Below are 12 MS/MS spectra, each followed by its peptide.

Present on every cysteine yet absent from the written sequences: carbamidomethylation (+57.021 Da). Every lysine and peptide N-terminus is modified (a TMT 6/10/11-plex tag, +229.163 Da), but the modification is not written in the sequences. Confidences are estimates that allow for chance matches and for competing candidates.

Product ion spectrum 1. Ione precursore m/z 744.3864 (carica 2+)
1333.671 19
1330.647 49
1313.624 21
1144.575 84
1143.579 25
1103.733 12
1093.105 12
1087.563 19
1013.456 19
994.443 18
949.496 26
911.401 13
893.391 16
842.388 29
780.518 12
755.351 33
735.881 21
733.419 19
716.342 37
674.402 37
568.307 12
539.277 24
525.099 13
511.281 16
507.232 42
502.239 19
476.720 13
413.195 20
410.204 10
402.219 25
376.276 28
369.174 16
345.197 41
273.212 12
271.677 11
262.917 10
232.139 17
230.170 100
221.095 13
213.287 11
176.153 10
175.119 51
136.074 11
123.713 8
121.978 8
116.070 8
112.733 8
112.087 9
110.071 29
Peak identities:
y(1) +R 175.119
y(2) +G 232.139
y(7) 733.419
y(9) +SE 949.496
y(11) +GH 1143.579
b(1) +D 345.197
b(2) +G 402.219
b(3) +H 539.277
b(5) +SE 755.351
b(6) +S 842.388
b(7)-18 911.401
a(3) 511.281
immonium H 110.071
immonium R-17 112.087
cleaved tag 230.170
Candidate sequences:
1. DGHSESSTLIGR (99%)

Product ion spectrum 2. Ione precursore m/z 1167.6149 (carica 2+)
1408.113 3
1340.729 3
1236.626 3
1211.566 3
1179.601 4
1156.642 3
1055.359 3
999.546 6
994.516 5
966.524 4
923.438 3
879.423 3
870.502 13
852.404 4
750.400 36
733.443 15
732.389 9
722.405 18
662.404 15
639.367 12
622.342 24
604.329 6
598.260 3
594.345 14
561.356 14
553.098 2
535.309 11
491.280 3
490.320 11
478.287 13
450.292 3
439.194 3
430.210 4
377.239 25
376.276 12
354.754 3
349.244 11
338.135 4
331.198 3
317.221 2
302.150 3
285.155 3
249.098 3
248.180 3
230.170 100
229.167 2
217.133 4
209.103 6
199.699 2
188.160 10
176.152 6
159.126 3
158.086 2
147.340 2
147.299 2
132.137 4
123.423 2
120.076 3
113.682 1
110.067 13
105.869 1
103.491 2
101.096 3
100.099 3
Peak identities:
y(1) +K 376.276
y(2) +N 490.320
y(3) +A 561.356
y(4) +T 662.404
y(5) +A 733.443
y(6) +H 870.502
y(7) +E 999.546
b(1) +F 377.239
b(2) +T 478.287
b(3) +G 535.309
b(4) +S 622.342
b(5) +Q 750.400
b(7) +PF 994.516
b(9) +GQ 1179.601
b(10) +G 1236.626
b(4)-18 604.329
b(5)-18 732.389
a(1) 349.244
a(2) 450.292
a(4) 594.345
a(5) 722.405
a(7) 966.524
HA internal 209.103
QGV internal 285.155
PFG internal 302.150
QPFG internal 430.210
EHAT internal 439.194
cleaved tag 230.170
Candidate sequences:
1. FTGSQPFGQGVEHATANK (99%)

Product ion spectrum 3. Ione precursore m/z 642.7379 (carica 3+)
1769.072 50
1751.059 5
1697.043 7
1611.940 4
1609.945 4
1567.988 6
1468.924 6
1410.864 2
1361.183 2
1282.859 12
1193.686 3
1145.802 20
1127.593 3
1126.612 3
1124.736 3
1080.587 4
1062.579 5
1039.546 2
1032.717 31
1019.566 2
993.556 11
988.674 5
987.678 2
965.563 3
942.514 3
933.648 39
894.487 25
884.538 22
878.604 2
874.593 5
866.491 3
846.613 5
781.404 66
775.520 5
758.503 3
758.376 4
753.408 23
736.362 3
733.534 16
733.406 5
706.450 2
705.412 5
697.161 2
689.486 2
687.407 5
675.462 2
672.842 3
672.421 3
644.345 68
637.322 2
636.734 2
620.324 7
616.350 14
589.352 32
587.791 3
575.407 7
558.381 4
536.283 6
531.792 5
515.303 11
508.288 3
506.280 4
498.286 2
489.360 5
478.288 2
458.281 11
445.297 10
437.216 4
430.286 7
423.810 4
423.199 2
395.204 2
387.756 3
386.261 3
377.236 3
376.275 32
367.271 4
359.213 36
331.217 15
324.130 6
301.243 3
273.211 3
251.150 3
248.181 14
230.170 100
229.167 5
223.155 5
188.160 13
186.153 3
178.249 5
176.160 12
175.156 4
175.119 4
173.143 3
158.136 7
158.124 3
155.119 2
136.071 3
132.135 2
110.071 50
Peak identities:
y(1) +K 376.275
y(2) +K 733.534
y(2)^2 367.271
y(3) +I 846.613
y(3)^2 423.810
y(4) +S 933.648
y(5) +V 1032.717
y(6) +L 1145.802
y(7) +H 1282.859
y(8)^2 +E 706.450
y(9) +G 1468.924
y(10) +V 1567.988
b(1) +E 359.213
b(2) +V 458.281
b(3) +G 515.303
b(4) +E 644.345
b(5) +H 781.404
b(6) +L 894.487
b(7) +V 993.556
b(8) +S 1080.587
b(8)-18 1062.579
b(8)-18^2 531.792
a(1) 331.217
a(2) 430.286
a(4) 616.350
a(5) 753.408
a(6) 866.491
a(7) 965.563
precursor-18^3 636.734
HL-28 internal 223.155
HL internal 251.150
GEH internal 324.130
VGEH internal 423.199
GEHL internal 437.216
SIK internal 558.381
immonium H 110.071
cleaved tag 230.170
Candidate sequences:
1. EVGEHLVSIKK (99%)

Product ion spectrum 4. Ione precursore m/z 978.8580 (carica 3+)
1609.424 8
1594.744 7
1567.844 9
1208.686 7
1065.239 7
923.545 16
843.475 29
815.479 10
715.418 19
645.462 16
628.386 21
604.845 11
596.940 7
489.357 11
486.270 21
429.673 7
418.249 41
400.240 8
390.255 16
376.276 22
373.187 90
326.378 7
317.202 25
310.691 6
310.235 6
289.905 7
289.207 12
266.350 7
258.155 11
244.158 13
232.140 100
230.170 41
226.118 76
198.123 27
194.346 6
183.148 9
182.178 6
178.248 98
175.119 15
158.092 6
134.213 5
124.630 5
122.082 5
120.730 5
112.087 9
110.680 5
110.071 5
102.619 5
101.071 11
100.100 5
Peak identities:
y(1) +K 376.276
y(2) +L 489.357
y(3) +R 645.462
y(5) +YD 923.545
y(8) +GLD 1208.686
y(8)^2 604.845
b(1) +S 317.202
b(2) +T 418.249
b(4) +PL 628.386
b(5) +S 715.418
b(6) +Q 843.475
b(2)-18 400.240
a(1) 289.207
a(2) 390.255
a(6) 815.479
immonium Q 101.071
immonium R-17 112.087
cleaved tag 230.170
Candidate sequences:
1. STPLSQPSANGVQTEGLDYDRLK (90%)

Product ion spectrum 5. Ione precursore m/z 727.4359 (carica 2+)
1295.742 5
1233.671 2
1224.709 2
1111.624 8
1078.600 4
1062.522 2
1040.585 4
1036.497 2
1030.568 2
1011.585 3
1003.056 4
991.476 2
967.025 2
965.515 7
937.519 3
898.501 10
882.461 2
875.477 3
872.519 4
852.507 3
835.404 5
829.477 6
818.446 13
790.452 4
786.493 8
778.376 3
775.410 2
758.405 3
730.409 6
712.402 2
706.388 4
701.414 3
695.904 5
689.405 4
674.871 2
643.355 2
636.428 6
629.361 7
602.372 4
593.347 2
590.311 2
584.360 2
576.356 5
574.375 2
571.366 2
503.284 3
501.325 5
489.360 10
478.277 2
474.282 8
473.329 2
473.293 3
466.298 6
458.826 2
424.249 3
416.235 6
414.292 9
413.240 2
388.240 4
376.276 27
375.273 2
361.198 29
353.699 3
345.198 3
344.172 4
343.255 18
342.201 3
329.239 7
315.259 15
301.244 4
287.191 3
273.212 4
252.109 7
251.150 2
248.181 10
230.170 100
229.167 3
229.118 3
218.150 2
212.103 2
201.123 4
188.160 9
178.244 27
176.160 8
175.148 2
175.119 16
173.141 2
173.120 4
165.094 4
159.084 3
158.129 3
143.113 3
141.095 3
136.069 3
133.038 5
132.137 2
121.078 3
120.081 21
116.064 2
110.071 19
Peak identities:
y(1) +K 376.276
y(2) +L 489.360
y(3) +F 636.428
y(5) +SE 852.507
y(7) +ST 1040.585
y(8) +A 1111.624
b(1) +I 343.255
b(2) +A 414.292
b(3) +S 501.325
b(4) +T 602.372
b(5) +S 689.405
b(6) +E 818.446
b(7) +F 965.515
b(8) +L 1078.600
b(4)-18 584.360
a(1) 315.259
a(3) 473.329
a(4) 574.375
a(6) 790.452
a(7) 937.519
immonium F 120.081
cleaved tag 230.170
Candidate sequences:
1. IASTSEFLK (99%)

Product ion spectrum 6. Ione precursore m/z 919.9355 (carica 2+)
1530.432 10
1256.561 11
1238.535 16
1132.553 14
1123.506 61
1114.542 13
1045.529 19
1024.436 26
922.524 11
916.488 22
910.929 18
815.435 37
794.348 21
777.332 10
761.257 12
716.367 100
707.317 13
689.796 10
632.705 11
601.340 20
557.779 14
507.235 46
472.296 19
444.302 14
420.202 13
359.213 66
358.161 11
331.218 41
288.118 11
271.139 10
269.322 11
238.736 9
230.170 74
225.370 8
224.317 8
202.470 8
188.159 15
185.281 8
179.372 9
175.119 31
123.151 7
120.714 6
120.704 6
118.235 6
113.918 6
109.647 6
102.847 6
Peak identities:
y(1) +R 175.119
y(3) +MN 420.202
y(4) +S 507.235
y(6) +AE 707.317
y(7) +S 794.348
y(9) +TE 1024.436
y(10) +V 1123.506
y(11) +D 1238.535
b(1) +E 359.213
b(2) +L 472.296
b(3) +E 601.340
b(4) +D 716.367
b(5) +V 815.435
b(6) +T 916.488
b(7) +E 1045.529
b(8) +S 1132.553
b(8)-18 1114.542
a(1) 331.218
a(2) 444.302
precursor-18^2 910.929
ESA internal 288.118
LED internal 358.161
cleaved tag 230.170
Candidate sequences:
1. ELEDVTESAESMNR (99%)

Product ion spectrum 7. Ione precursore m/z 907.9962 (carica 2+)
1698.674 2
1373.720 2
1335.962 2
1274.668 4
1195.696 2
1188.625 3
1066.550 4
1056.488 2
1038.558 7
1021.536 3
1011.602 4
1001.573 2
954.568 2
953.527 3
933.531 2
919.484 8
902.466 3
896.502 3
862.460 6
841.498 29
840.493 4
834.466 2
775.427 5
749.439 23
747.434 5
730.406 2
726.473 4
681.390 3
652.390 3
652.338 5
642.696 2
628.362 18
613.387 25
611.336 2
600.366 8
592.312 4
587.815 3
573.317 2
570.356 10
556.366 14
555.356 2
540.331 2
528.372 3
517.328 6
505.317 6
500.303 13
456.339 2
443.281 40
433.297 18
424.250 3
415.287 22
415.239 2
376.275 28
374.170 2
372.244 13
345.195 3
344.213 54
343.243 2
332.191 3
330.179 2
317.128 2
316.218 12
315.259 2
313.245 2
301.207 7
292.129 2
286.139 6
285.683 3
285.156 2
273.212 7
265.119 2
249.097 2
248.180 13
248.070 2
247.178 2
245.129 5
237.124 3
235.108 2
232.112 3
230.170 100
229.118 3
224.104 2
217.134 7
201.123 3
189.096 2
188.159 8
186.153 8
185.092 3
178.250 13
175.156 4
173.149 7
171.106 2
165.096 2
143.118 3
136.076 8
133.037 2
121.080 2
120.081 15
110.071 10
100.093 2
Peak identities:
y(1) +K 376.275
y(2) +E 505.317
y(3) +F 652.390
y(4) +P 749.439
y(5) +F 896.502
y(6) +G 953.527
b(1) +N 344.213
b(2) +V 443.281
b(3) +G 500.303
b(4) +Q 628.362
b(5) +F 775.427
b(6) +S 862.460
b(7) +G 919.484
b(8) +F 1066.550
b(4)-17 611.336
a(1) 316.218
a(2) 415.287
a(4) 600.366
a(5) 747.434
a(6) 834.466
a(8) 1038.558
VGQ internal 285.156
FSG internal 292.129
PFE internal 374.170
immonium F 120.081
cleaved tag 230.170
Candidate sequences:
1. NVGQFSGFPFEK (99%)

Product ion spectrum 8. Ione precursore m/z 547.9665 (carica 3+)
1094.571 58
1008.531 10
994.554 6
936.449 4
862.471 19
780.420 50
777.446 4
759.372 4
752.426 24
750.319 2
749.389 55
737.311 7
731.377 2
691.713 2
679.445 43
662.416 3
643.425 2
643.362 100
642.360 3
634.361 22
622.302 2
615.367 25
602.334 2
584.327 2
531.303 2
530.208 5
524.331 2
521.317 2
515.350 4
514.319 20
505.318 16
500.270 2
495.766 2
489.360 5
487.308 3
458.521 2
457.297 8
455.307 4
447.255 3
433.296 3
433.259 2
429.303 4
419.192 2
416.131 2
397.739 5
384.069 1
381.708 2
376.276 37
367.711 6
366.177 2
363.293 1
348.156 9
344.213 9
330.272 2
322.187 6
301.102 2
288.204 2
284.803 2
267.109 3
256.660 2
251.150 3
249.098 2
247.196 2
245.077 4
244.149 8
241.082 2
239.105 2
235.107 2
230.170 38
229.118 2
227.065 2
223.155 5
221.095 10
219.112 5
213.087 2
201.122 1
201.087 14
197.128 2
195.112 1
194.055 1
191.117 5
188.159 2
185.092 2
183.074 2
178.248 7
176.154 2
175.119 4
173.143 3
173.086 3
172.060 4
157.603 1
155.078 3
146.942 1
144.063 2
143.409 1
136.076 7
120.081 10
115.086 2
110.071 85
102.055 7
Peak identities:
y(1) +K 376.276
y(2) +E 505.318
y(3) +E 634.361
y(4) +D 749.389
y(5) +I 862.471
y(6)^2 +H 500.270
b(1) +N 344.213
b(2) +L 457.297
b(3) +G 514.319
b(4) +E 643.362
b(5) +H 780.420
b(6)^2 +I 447.255
b(7) +D 1008.531
y(2)-18 487.308
y(4)-18 731.377
b(5)-18^2 381.708
b(7)-18^2 495.766
a(2) 429.303
a(4) 615.367
a(5) 752.426
ID-28 internal 201.122
HI-28 internal 223.155
DE-18 internal 227.065
ID internal 229.118
DE internal 245.077
EH-18 internal 249.098
HI internal 251.150
EH internal 267.109
HID internal 366.177
immonium E 102.055
immonium H 110.071
cleaved tag 230.170
Candidate sequences:
1. NLGEHIDEEK (99%)

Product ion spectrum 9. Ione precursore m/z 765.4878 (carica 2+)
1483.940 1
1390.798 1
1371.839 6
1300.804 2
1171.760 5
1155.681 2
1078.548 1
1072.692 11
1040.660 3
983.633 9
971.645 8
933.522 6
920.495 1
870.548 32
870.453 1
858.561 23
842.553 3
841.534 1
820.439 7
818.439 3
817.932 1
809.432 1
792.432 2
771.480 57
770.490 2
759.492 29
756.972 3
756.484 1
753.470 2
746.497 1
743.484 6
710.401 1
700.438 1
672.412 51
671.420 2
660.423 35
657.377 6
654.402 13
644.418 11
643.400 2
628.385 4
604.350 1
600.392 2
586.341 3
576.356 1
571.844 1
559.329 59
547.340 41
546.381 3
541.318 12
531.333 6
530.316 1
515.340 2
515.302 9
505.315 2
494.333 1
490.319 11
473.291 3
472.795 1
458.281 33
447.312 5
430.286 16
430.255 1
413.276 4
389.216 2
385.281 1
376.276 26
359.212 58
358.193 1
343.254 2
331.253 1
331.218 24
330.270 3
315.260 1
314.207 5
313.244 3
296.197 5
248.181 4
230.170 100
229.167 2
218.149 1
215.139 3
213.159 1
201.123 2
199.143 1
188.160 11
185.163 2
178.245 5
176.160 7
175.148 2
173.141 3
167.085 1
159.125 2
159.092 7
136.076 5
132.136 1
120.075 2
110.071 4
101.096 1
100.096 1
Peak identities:
y(1) +K 376.276
y(2) +N 490.319
y(3) +G 547.340
y(4) +L 660.423
y(5) +V 759.492
y(6) +V 858.561
y(7) +I 971.645
y(8) +T 1072.692
y(9) +V 1171.760
b(1) +E 359.212
b(2) +V 458.281
b(3) +T 559.329
b(4) +I 672.412
b(5) +V 771.480
b(6) +V 870.548
b(7) +L 983.633
b(8) +G 1040.660
y(2)-17 473.291
y(3)-17 530.316
y(4)-17 643.400
y(6)-17 841.534
b(3)-18 541.318
b(4)-18 654.402
b(5)-18 753.470
a(1) 331.218
a(2) 430.286
a(3) 531.333
a(4) 644.418
a(5) 743.484
a(6) 842.553
precursor-18^2 756.484
precursor-17^2 756.972
IV-28 internal 185.163
VV internal 199.143
VT internal 201.123
IV internal 213.159
TI internal 215.139
VTI-18 internal 296.197
VTI internal 314.207
VTIV internal 413.276
cleaved tag 230.170
Candidate sequences:
1. EVTIVVLGNK (99%)

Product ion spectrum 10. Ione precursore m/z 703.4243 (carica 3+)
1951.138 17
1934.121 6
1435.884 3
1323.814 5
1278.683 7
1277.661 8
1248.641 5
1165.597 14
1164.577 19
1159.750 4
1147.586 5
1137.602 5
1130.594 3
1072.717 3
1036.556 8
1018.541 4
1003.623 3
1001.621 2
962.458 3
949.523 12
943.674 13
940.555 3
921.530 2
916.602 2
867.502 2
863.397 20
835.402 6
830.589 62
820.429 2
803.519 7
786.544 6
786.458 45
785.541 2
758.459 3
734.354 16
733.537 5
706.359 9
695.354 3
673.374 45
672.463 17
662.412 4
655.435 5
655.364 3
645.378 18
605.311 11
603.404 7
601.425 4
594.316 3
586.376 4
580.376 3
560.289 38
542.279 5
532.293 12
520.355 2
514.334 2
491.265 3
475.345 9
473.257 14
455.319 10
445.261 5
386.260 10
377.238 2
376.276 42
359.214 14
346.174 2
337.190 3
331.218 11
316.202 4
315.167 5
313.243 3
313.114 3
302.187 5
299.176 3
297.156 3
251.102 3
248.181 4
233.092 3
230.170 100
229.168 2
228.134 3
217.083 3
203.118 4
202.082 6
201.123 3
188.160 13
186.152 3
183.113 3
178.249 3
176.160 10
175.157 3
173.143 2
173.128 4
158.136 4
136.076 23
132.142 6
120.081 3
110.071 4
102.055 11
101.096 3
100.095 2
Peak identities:
y(1) +K 376.276
y(2) +K 733.537
y(3) +P 830.589
y(4) +I 943.674
y(5) +E 1072.717
y(6) +S 1159.750
y(6)^2 580.376
y(8) +LY 1435.884
b(1) +E 359.214
b(2) +N 473.257
b(3) +S 560.289
b(4) +L 673.374
b(5) +L 786.458
b(6) +Y 949.523
b(7) +S 1036.556
b(8) +E 1165.597
b(9) +I 1278.683
b(3)-18 542.279
b(4)-18 655.364
b(7)-18 1018.541
b(8)-18 1147.586
a(1) 331.218
a(2) 445.261
a(3) 532.293
a(4) 645.378
a(5) 758.459
a(6) 921.530
a(8) 1137.602
SL-28 internal 173.128
SL-18 internal 183.113
SL internal 201.123
NS internal 202.082
SE internal 217.083
YS-18 internal 233.092
YS internal 251.102
NSL-18 internal 297.156
NSL internal 315.167
PK internal 455.319
immonium E 102.055
immonium Y 136.076
cleaved tag 230.170
Candidate sequences:
1. ENSLLYSEIPKK (99%)

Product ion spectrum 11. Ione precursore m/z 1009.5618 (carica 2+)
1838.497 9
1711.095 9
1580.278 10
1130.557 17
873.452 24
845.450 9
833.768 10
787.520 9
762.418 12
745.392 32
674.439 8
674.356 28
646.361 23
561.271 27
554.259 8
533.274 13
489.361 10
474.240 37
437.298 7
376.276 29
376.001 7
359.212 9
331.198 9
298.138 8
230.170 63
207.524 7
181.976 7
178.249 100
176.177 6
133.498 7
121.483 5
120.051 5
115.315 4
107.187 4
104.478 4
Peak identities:
y(1) +K 376.276
y(2) +L 489.361
y(4) +NA 674.439
y(5) +I 787.520
b(1) +E 359.212
b(2) +D 474.240
b(3) +S 561.271
b(4) +L 674.356
b(5) +A 745.392
b(6) +Q 873.452
b(9) +AGE 1130.557
a(3) 533.274
a(4) 646.361
cleaved tag 230.170
Candidate sequences:
1. EDSLAQAGETINALK (99%)

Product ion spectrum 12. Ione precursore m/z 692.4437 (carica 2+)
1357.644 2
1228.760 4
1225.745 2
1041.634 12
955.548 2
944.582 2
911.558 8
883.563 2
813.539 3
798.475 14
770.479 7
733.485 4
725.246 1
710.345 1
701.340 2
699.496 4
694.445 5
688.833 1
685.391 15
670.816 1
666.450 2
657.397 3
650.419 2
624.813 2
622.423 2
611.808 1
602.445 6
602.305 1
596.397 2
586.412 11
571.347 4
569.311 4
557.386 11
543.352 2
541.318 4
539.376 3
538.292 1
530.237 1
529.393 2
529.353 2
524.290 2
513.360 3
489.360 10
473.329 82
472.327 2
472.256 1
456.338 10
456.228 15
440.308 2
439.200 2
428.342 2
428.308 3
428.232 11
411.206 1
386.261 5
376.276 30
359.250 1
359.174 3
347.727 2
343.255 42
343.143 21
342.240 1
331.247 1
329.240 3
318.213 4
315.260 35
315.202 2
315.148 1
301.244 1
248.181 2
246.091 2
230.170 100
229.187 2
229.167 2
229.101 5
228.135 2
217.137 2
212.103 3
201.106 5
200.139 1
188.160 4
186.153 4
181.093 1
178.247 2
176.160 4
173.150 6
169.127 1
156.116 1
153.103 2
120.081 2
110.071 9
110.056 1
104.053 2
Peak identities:
y(1) +K 376.276
y(2) +P 473.329
y(3) +L 586.412
y(4) +L 699.496
y(5) +N 813.539
y(6) +M 944.582
y(7) +P 1041.634
b(1) +L 343.255
b(2) +P 440.308
b(3) +M 571.347
b(4) +N 685.391
b(5) +L 798.475
b(6) +L 911.558
y(1)-17 359.250
a(1) 315.260
a(3) 543.352
a(4) 657.397
a(5) 770.479
a(6) 883.563
NL-28 internal 200.139
PM-28 internal 201.106
NL internal 228.135
PM internal 229.101
MN internal 246.091
PMN internal 343.143
MNL internal 359.174
PMNL internal 456.228
MNLL internal 472.256
PMNLL internal 569.311
immonium M 104.053
cleaved tag 230.170
Candidate sequences:
1. LPMNLLPK (99%)

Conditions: organism=Homo sapiens. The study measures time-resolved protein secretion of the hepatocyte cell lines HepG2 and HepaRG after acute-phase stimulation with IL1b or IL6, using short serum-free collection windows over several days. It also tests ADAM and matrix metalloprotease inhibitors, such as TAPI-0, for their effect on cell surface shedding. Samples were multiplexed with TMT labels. Cleavage enzyme: trypsin. The spectra were recorded on Q Exactive.